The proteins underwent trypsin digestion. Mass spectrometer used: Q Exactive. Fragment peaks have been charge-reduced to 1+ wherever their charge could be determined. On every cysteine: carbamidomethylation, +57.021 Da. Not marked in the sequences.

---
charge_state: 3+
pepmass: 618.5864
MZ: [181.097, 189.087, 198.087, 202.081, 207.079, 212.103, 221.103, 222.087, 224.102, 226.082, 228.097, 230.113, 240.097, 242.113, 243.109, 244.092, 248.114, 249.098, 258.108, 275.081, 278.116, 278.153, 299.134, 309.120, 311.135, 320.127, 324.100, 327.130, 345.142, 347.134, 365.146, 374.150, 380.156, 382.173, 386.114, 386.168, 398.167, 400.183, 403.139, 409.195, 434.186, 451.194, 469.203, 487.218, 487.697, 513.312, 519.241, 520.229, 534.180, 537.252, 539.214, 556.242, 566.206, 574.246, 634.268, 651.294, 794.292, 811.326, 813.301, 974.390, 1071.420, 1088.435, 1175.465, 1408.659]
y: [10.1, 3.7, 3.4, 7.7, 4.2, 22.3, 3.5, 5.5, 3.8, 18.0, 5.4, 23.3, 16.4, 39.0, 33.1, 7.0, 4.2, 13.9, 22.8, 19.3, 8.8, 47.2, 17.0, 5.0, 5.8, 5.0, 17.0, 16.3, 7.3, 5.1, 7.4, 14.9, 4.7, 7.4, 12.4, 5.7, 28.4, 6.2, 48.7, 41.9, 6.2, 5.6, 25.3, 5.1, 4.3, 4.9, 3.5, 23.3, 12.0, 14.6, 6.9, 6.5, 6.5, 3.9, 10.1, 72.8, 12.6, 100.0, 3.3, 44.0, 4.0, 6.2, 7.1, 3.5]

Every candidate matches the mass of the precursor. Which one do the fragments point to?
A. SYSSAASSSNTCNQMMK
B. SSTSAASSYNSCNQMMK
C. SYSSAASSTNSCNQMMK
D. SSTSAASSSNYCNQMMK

Option D.

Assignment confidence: very strong
Explained peaks: 811.326 is y6, 651.294 is y5, 403.139 is int CNQ, 278.153 is y2, 974.390 is y7, 409.195 is y3, 243.109 is int NQ, 230.113 is int SAA, 520.229 is y4-NH3, 258.108 is b3-H2O, 212.103 is int SAA-H2O, 275.081 is int CN, 324.100 is int YC, 374.150 is int NQM, 537.252 is y4, 794.292 is y6-NH3, 534.180 is int CNQM, 634.268 is y5-NH3, 278.116 is int NY, 202.081 is int SN, 365.146 is int SNY, 345.142 is b4-H2O, 1175.465 is y9, 566.206 is int YCNQ, 434.186 is b5, 1088.435 is y8, 347.134 is int SNY-H2O, 487.218 is b6-H2O, 487.697 is y7²⁺, 574.246 is b7-H2O, 189.087 is int ST, 519.241 is y4-H2O